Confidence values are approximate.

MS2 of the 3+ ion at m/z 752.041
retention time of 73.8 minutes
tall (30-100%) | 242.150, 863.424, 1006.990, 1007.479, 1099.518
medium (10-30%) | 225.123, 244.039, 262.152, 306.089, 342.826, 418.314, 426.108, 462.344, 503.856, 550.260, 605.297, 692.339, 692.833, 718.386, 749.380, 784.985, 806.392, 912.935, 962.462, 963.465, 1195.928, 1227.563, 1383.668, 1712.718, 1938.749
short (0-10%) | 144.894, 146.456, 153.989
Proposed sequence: LQSTVDNLGVQHEN(deam)ISAANSR
Match probability: 0.98
Modifications: deamidation on N14 | Monoisotopic mass: 2253.0986 Da | Matched intensity: 55% | Backbone bonds with an ion: 11 of 20 | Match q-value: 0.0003
Peak annotations:
- b2-NH3, 225.123
- b2, 242.150
- y2, 262.152
- y10²⁺, 550.260
- y6, 605.297
- y13²⁺, 692.339
- y7, 718.386
- y16²⁺, 863.424
- y17²⁺, 912.935
- y9, 962.462
- y18²⁺, 963.465
- y19²⁺, 1006.990
- y10, 1099.518
- y11, 1227.563
- y13, 1383.668

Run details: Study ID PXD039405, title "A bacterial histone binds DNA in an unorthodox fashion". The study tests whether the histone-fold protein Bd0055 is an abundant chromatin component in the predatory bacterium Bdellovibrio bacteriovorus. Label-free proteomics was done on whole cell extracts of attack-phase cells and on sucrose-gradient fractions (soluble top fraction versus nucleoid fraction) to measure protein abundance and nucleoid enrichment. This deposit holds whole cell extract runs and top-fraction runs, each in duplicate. Sample details: organism: Bdellovibrio bacteriovorus; material: cells; extract: whole cell extract; method: Q Exactive, HCD, 120 min gradient. Protein cleavage by trypsin. Which fragmentation method? HCD.